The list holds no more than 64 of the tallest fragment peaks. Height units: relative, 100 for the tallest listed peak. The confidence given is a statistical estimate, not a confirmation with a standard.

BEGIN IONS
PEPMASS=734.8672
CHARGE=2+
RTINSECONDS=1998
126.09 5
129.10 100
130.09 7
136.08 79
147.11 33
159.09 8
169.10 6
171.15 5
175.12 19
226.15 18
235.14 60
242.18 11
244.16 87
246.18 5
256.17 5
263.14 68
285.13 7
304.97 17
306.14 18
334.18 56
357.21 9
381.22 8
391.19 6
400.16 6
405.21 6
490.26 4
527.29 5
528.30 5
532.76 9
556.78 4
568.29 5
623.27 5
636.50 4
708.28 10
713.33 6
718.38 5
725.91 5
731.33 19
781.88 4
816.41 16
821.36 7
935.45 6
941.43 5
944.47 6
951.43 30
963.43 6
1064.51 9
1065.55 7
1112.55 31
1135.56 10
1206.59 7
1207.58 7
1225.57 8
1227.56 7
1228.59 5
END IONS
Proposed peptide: VYAALGNHDFHPK
Confidence: very high
Mods: none; Error: -4.1 ppm; Matched intensity: 71%; From protein: Acid sphingomyelinase-like phosphodiesterase 3b (Smpdl3b, P58242); Protein's organism: Mus musculus
Matched peaks: y_1-H2O 129.10, y_1-NH3 130.09, imm(Y) 136.08, y_1 147.11, y_2-H2O 226.15, a_2 235.14, y_2 244.16, b_2 263.14, int. FH 285.13, int. YAA 306.14, b_3 334.18, y_3 381.22, int. HDF 400.16, b_4 405.21, y_4 528.30, y_9^2 532.76, y_10^2 568.29, b_9 941.43, y_8 951.43, y_9 1064.51, y_10 1135.56, y_11 1206.59, b_11-H2O 1207.58, b_11 1225.57

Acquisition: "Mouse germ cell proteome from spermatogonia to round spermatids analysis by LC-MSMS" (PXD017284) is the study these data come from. The sample was taken from Mus musculus. Conditions of this sample: material: male germ cells; fraction: fraction 3. The enzyme used for digestion was trypsin. Fragmentation was carried out by HCD, with Q Exactive HF as the instrument.